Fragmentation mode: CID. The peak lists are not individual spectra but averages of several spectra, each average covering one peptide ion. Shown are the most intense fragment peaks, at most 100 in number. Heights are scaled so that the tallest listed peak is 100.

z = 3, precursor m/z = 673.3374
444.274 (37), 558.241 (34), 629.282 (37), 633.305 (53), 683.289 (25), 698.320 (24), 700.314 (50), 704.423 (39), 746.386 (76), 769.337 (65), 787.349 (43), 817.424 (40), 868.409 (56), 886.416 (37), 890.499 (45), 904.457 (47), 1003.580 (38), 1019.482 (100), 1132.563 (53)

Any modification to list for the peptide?
No, none.

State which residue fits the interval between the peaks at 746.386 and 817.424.
For a gap of 71.038, the match is alanine (A), with residue mass 71.037.

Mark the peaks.
558.241: b6, 629.282: b7, 633.305: y4, 683.289: b8-NH3, 700.314: b8, 746.386: y5, 769.337: b9-H2O, 787.349: b9, 817.424: y6, 868.409: b10-H2O, 886.416: b10, 904.457: y7, 1019.482: y8, 1132.563: y9

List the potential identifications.
LGDSNAAASVLDSAINWWK
Reliability: 99%